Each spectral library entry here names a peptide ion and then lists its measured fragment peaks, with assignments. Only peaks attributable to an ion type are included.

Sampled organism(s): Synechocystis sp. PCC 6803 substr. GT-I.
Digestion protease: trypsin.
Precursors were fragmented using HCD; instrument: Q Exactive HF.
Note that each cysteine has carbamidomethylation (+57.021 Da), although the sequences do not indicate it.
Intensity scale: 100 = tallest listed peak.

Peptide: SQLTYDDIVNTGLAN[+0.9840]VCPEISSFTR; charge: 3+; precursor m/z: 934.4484
1096.5093 100% = y9+ / 936.4816 75% = y8+ / 1310.6050 55% = y11+ / 216.0980 49% = b2+ / 1381.6425 38% = y12+ /
597.2990 26% = y5+ / 548.7583 26% = y9++ / 1195.5769 14% = y10+ / 329.1819 13% = b3+ / 710.3821 13% = y6+ /
468.7436 9% = y8++ / 1035.4979 9% = b9+ / 510.2668 8% = y4+ / 412.2188 8% = b4-H2O+ / 430.2299 8% = b4+ /
1017.4904 7% = b9-H2O+ / 918.4126 7% = b8-H2O+ / 691.3232 7% = y12++ / 1551.7438 7% = y14+ / 1307.6110 6% = b12+ /
839.4271 6% = y7+ / 1290.5908 6% = b12-NH3+ / 823.3450 6% = b7+ / 575.2808 5% = b5-H2O+ / 375.1330 5% = internal N[+0.9840]VC /
387.1327 5% = internal CPE / 805.3364 5% = b7-H2O+ / 1494.7302 5% = y13+ / 227.1026 5% = internal PE / 1289.6035 4% = b12-H2O+ /
1018.4799 4% = b9-NH3+ / 273.1197 4% = internal NTG / 539.7510 4% = y9-H2O++ / 198.0877 4% = b2-H2O+ / 272.1606 4% = internal TGL /
386.2037 4% = internal NTGL / 1079.4872 3% = y9-NH3+ / 199.0715 3% = b2-NH3+ / 344.1451 3% = internal DDI / 286.1399 3% = internal AN[+0.9840]V /
1766.8337 3% = y16+ / 423.2343 3% = y3+ / 1078.4960 3% = y9-H2O+ / 446.1704 3% = internal AN[+0.9840]VC / 215.1394 3% = internal LT /
1149.5419 3% = b10+ / 214.1185 3% = internal VN / 1293.5780 3% = y11-NH3+ / 1474.7097 2% = b14-NH3+ / 1250.5846 2% = b11+ /
199.1079 2% = internal PE-CO
Confidence: 99%

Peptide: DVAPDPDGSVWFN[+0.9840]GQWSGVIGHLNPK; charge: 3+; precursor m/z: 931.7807
215.1028 100% = b2+ / 1021.5789 49% = y10+ / 665.3732 47% = y6+ / 1148.5616 43% = y21++ / 934.5468 40% = y9+ /
213.0871 40% = internal PD / 1507.7670 37% = y14+ / 778.4594 37% = y7+ / 286.1396 30% = b3+ / 1392.7391 28% = y13+ /
920.9607 26% = y16++ / 1254.6011 26% = y23++ / 244.1656 25% = y2+ / 1207.6609 23% = y11+ / 827.9210 21% = y15++ /
358.2084 19% = y3+ / 1654.8336 19% = y15+ / 754.3864 18% = y14++ / 837.0703 17% = y23+++ M+1 / 425.1664 15% = internal PDPD /
1840.9137 15% = y16+ / 284.1241 14% = internal APD / 1042.5225 12% = y19++ / 696.8719 11% = y13++ / 642.2886 10% = internal PDGSVW /
471.2932 10% = y4+ / 456.2093 10% = internal PDGSV / 569.2208 10% = internal PDPDGS / 608.3499 9% = y5+ / 511.2930 9% = y10++ /
877.5250 8% = y8+ / 604.3329 8% = y11++ / 836.7349 8% = y23+++ / 357.1400 8% = internal PDGS / 270.1085 8% = internal PDG /
301.1145 7% = internal N[+0.9840]GQ / 1139.5625 7% = y21-H2O++ / 389.7321 6% = y7++ / 422.2142 6% = internal GHLN / 482.1876 6% = internal PDPDG /
912.4491 6% = y16-NH3++
Confidence: 99%

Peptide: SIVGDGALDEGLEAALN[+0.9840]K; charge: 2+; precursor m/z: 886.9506
201.1236 100% = b2+ / 173.1286 98% = a2+ / 1060.5167 65% = y10+ / 1173.6007 53% = y11+ / 1473.7094 53% = y15+ /
1301.6604 33% = y13+ / 945.4901 33% = y9+ / 816.4471 31% = y8+ / 517.3024 30% = y5+ / 646.3411 18% = y6+ /
272.1239 18% = internal VGD / 1572.7798 17% = y16+ / 446.2605 16% = y4+ / 375.2239 15% = y3+ / 1244.6396 15% = y12+ /
1416.6835 15% = y14+ / 300.1915 15% = b3+ / 262.1400 14% = y2+ / 582.2886 14% = b7-H2O+ / 301.1142 14% = internal GDGA /
786.8908 13% = y16++ / 147.1127 12% = y1+ / 511.2498 11% = b6-H2O+
Confidence: 99%